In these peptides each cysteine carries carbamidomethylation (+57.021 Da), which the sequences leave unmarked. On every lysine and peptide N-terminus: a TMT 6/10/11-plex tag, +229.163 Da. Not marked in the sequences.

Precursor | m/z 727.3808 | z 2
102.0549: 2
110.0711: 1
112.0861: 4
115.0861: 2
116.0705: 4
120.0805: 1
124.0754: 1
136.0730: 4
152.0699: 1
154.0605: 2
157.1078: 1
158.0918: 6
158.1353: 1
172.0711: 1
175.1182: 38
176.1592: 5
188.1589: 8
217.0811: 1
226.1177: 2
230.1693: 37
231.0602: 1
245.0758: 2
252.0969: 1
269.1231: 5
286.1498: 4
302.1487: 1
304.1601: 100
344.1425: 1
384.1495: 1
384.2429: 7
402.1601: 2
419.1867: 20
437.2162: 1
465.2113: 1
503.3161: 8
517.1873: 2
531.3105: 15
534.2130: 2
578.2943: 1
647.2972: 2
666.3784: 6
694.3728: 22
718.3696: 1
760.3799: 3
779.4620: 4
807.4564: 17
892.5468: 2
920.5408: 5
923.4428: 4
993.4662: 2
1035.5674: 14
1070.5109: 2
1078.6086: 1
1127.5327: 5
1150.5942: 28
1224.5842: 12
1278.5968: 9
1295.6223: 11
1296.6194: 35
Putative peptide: PGFYLLDDER (very high)
Mods: only the fixed ones; Elemental formula: C64[13C]4H101N14[15N]O20; Calculated mass: 1452.7452 Da; Mass error: +1.3 ppm; Explained intensity: 77%; Protein match: EGF-like domain-containing protein (NEMVEDRAFT_v1g216821, A7SSL3); Organism: Nematostella vectensis; Measured neutral mass: 1452.747 Da
Assigned peaks:
102.0549: 2 [imm E]
110.0711: 1 [unassigned]
112.0861: 4 [imm R-17]
115.0861: 2 [unassigned]
116.0705: 4 [unassigned]
120.0805: 1 [imm F]
124.0754: 1 [unassigned]
136.0730: 4 [imm Y]
152.0699: 1 [unassigned]
154.0605: 2 [unassigned]
157.1078: 1 [y1-18]
158.0918: 6 [y1-17]
158.1353: 1 [unassigned]
172.0711: 1 [unassigned]
175.1182: 38 [y1]
176.1592: 5 [unassigned]
188.1589: 8 [unassigned]
217.0811: 1 [internal-DE-28]
226.1177: 2 [unassigned]
230.1693: 37 [cleaved tag]
231.0602: 1 [internal-DD]
245.0758: 2 [internal-DE]
252.0969: 1 [unassigned]
269.1231: 5 [unassigned]
286.1498: 4 [y2-18]
302.1487: 1 [unassigned]
304.1601: 100 [y2]
344.1425: 1 [internal-LDD]
384.1495: 1 [unassigned]
384.2429: 7 [b2]
402.1601: 2 [y3-17]
419.1867: 20 [y3]
437.2162: 1 [unassigned]
465.2113: 1 [unassigned]
503.3161: 8 [a3]
517.1873: 2 [y4-17]
531.3105: 15 [b3]
534.2130: 2 [y4]
578.2943: 1 [unassigned]
647.2972: 2 [y5]
666.3784: 6 [a4]
694.3728: 22 [b4]
718.3696: 1 [precursor-18^2+]
760.3799: 3 [y6]
779.4620: 4 [a5]
807.4564: 17 [b5]
892.5468: 2 [a6]
920.5408: 5 [b6]
923.4428: 4 [y7]
993.4662: 2 [unassigned]
1035.5674: 14 [b7]
1070.5109: 2 [y8]
1078.6086: 1 [unassigned]
1127.5327: 5 [y9]
1150.5942: 28 [b8]
1224.5842: 12 [unassigned]
1278.5968: 9 [unassigned]
1295.6223: 11 [unassigned]
1296.6194: 35 [unassigned]

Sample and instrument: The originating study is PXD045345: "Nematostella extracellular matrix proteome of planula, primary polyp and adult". Organism: Nematostella vectensis. The proteins were cleaved with trypsin. The mass spectrometer was Q Exactive.